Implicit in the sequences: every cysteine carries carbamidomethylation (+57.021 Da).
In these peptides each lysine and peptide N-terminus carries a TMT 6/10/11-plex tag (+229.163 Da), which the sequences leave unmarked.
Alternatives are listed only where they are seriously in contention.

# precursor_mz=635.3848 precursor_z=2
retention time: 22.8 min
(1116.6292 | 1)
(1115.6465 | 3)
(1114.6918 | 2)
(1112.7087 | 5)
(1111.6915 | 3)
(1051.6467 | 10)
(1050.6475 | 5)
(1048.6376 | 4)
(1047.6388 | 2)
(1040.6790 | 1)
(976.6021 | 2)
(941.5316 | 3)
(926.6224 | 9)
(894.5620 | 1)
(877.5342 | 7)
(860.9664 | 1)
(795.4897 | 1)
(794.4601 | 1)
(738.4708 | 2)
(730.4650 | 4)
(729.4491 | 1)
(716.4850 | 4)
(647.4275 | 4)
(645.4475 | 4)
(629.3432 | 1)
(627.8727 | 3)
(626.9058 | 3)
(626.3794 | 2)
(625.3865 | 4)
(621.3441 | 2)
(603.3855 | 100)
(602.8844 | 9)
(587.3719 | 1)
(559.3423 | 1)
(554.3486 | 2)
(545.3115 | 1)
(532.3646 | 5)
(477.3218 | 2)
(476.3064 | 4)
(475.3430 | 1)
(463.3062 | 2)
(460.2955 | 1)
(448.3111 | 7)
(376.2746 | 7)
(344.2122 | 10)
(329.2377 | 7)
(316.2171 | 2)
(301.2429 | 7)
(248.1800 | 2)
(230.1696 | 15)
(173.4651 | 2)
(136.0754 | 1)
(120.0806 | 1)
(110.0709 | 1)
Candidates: {"VFM[+15.9949]GLTK": "almost certain"}
Mods: oxidation on M3
Chemical formula: C53[13C]8H102N10[15N]2O14S
Error: -1.4 ppm
Bond coverage: 5 of 6
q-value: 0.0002
Protein's organism: Chaetomium thermophilum
Ion assignments:
(1116.6292 | 1) <unassigned>
(1115.6465 | 3) <unassigned>
(1114.6918 | 2) <unassigned>
(1112.7087 | 5) <unassigned>
(1111.6915 | 3) <unassigned>
(1051.6467 | 10) <unassigned>
(1050.6475 | 5) <unassigned>
(1048.6376 | 4) <unassigned>
(1047.6388 | 2) <unassigned>
(1040.6790 | 1) <unassigned>
(976.6021 | 2) <unassigned>
(941.5316 | 3) <y6>
(926.6224 | 9) <unassigned>
(894.5620 | 1) <unassigned>
(877.5342 | 7) <y6-64>
(860.9664 | 1) <unassigned>
(795.4897 | 1) <unassigned>
(794.4601 | 1) <y5>
(738.4708 | 2) <unassigned>
(730.4650 | 4) <y5-64>
(729.4491 | 1) <b5-64>
(716.4850 | 4) <unassigned>
(647.4275 | 4) <y4>
(645.4475 | 4) <unassigned>
(629.3432 | 1) <unassigned>
(627.8727 | 3) <unassigned>
(626.9058 | 3) <unassigned>
(626.3794 | 2) <p-18(2+)>
(625.3865 | 4) <unassigned>
(621.3441 | 2) <unassigned>
(603.3855 | 100) <p-64(2+)>
(602.8844 | 9) <unassigned>
(587.3719 | 1) <unassigned>
(559.3423 | 1) <b3-64>
(554.3486 | 2) <unassigned>
(545.3115 | 1) <unassigned>
(532.3646 | 5) <unassigned>
(477.3218 | 2) <y2>
(476.3064 | 4) <b2>
(475.3430 | 1) <unassigned>
(463.3062 | 2) <unassigned>
(460.2955 | 1) <y2-17>
(448.3111 | 7) <a2>
(376.2746 | 7) <y1>
(344.2122 | 10) <unassigned>
(329.2377 | 7) <b1>
(316.2171 | 2) <unassigned>
(301.2429 | 7) <a1>
(248.1800 | 2) <unassigned>
(230.1696 | 15) <cleaved tag>
(173.4651 | 2) <unassigned>
(136.0754 | 1) <unassigned>
(120.0806 | 1) <imm(F)>
(110.0709 | 1) <unassigned>

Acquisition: Origin (species): Thermochaetoides thermophila. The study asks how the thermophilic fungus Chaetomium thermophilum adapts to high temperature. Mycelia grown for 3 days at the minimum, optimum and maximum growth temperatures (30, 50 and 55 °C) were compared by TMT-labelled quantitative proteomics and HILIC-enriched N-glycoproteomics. Sample conditions: strain: CGMCC 3.17990; material: mycelium; medium: CCM medium; time: 3 days growth; temperature: 30, 50 and 55 °C mixed in one TMT set; fraction: 10. The sample was digested using trypsin. These are HCD spectra acquired on Q Exactive Plus.